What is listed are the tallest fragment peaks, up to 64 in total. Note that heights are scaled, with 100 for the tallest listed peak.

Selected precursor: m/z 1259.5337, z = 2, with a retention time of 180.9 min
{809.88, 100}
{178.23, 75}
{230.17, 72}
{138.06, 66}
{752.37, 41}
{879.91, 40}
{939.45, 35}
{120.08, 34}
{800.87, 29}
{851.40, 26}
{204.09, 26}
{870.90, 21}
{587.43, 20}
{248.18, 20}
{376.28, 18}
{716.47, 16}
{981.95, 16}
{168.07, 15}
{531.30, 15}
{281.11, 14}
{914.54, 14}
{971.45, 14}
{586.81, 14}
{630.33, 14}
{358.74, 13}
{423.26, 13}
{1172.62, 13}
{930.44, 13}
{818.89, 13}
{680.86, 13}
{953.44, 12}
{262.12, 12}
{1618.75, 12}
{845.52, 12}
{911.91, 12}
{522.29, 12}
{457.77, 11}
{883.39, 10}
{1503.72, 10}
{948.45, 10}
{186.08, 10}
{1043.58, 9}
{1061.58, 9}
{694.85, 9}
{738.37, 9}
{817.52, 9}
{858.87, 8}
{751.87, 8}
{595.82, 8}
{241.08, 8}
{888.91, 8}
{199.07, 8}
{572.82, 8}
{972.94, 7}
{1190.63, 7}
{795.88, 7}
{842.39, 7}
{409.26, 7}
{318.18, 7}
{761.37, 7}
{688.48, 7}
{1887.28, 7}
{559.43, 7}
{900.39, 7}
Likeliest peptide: [TMT6plex]-K[TMT6plex]EESEES[Phospho]EDDM[Oxidation]GFGLFD (0.70); [TMT6plex]-K[TMT6plex]EES[Phospho]EESEDDM[Oxidation]GFGLFD (0.25)
Species: Mus musculus | Neutral mass: 2517.053 Da
Explained peaks, taking the likeliest candidate: [(120.08, "imm(F)"), (230.17, "whole tag"), (262.12, "int(GFG)"), (281.11, "y2+"), (318.18, "int(FGL)"), (559.43, "a1+"), (587.43, "b1+"), (688.48, "a2+"), (694.85, "b8-H3PO4++"), (716.47, "b2+"), (752.37, "b9-H3PO4++"), (809.88, "b10-H3PO4++"), (817.52, "a3+"), (845.52, "b3+"), (858.87, "b10++"), (883.39, "b11-H3PO4++"), (911.91, "b12-H3PO4++"), (914.54, "b4-H2O+"), (1043.58, "b5-H2O+"), (1061.58, "b5+"), (1172.62, "b6-H2O+"), (1190.63, "b6+"), (1503.72, "b9-H3PO4+"), (1618.75, "b10-H3PO4+")]

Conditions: Sample organism: Mus musculus. Phosphoproteomic comparison of IRE1 knockout mouse embryonic fibroblasts with knockout cells re-expressing HA-tagged IRE1, grown in 25 mM glucose medium. Biological replicates of both genotypes were TMT-labelled, pooled and analysed in a single multiplexed run after phosphopeptide enrichment. Sample details: strain: mouse embryonic fibroblasts; material: cells; medium: 25 mM glucose medium; extract: Fe-NTA phosphopeptide enrichment; mixed genotypes: IRE1 knockout and IRE1 knockout with IRE1-HA re-expression. Proteins were digested with trypsin. Mass spectrometer Orbitrap Fusion Lumos, fragmentation HCD.